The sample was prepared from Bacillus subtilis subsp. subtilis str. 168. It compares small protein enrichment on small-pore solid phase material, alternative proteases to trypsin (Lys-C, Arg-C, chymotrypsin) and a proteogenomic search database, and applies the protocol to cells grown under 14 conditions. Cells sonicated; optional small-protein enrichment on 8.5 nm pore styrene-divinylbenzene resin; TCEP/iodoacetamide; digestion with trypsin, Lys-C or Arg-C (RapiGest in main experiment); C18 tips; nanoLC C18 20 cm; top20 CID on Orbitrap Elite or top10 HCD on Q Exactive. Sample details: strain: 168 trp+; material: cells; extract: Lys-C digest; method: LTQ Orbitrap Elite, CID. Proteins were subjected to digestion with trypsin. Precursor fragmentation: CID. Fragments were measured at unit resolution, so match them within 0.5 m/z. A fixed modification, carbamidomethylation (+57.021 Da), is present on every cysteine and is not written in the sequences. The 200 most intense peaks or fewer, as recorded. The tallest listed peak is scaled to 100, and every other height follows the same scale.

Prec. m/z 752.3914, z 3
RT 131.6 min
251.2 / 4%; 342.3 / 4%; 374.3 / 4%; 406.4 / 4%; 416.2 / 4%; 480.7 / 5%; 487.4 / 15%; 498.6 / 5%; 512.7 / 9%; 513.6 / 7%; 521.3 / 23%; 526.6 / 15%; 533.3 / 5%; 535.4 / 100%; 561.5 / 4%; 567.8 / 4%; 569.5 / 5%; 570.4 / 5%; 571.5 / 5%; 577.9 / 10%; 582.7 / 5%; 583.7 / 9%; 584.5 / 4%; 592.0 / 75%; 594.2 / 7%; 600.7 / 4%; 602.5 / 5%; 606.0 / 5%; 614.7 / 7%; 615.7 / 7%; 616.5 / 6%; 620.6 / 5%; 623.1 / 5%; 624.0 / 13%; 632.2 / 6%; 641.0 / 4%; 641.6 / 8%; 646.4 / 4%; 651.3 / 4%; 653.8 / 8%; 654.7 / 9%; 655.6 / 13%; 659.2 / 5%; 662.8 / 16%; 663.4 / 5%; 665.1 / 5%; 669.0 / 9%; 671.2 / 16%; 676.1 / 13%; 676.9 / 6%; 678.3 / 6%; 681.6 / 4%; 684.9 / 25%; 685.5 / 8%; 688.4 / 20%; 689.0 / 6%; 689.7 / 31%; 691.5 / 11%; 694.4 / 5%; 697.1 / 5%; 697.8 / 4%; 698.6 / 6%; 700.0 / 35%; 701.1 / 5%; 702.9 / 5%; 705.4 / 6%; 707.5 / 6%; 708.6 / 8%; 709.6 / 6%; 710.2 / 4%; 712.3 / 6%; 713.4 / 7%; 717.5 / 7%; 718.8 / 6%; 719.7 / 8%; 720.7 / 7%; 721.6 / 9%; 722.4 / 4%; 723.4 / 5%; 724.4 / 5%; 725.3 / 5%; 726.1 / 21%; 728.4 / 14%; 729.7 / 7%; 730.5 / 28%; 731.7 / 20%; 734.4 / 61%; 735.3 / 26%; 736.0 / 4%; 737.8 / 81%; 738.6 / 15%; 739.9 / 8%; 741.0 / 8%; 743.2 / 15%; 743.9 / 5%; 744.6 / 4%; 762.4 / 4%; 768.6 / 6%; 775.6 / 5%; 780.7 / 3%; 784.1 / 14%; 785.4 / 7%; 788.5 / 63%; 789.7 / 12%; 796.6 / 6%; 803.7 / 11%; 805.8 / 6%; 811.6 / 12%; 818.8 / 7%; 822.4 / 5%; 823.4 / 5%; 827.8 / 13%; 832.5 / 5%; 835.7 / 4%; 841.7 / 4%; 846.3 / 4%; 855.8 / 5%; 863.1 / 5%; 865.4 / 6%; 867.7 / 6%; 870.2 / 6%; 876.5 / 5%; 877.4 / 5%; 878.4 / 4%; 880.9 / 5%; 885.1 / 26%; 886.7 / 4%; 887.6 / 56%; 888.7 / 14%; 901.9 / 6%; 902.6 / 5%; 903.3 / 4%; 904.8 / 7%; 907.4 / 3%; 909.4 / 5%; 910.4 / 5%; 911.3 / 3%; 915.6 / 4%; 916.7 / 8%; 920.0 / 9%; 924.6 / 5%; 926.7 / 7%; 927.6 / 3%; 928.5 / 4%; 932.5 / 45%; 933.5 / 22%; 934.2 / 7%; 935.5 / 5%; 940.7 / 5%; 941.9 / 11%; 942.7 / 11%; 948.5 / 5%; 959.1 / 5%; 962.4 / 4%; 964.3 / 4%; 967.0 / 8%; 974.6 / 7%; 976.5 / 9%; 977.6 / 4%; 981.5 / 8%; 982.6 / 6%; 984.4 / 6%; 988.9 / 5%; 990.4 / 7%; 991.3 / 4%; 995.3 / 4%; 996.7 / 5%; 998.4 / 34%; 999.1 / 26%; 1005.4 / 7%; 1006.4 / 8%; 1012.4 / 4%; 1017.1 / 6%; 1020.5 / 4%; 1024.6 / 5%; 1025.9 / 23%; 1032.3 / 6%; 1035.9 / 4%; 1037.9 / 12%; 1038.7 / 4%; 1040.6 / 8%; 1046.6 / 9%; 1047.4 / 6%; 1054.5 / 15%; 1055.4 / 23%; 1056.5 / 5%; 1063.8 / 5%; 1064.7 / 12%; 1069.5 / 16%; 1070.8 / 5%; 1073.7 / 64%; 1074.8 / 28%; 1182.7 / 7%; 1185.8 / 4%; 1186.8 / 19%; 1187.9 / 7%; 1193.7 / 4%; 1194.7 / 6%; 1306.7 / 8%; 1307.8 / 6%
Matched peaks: 487.4 = y_4, 602.5 = y_5, 689.7 = y_6, 788.5 = y_7, 887.6 = y_8, 1073.7 = y_9, 1186.8 = y_10, 662.8 = y_11++, 700.0 = y_18+++, 728.4 = b_6, 785.4 = b_7, 932.5 = b_8, 1069.5 = b_9, 535.4 = b_9++, 1182.7 = b_10, 592.0 = b_10++, 684.9 = b_11++, 734.4 = b_12++, 784.1 = b_13++, 827.8 = b_14++, 885.1 = b_15++, 941.9 = b_16++, 998.4 = b_17++, 1055.4 = b_18++, 676.1 = b_11-H2O++, 789.7 = y_7 13C, 888.7 = y_8 13C, 933.5 = b_8 13C, 1074.8 = y_9 13C, 1187.9 = y_10 13C
First choice: [+43.0058]-DLDRANGFHLWVVSDNLLK
Conf.: 65%
Alternatives: other (confidence 35%)
Measured neutral mass: 2254.152 Da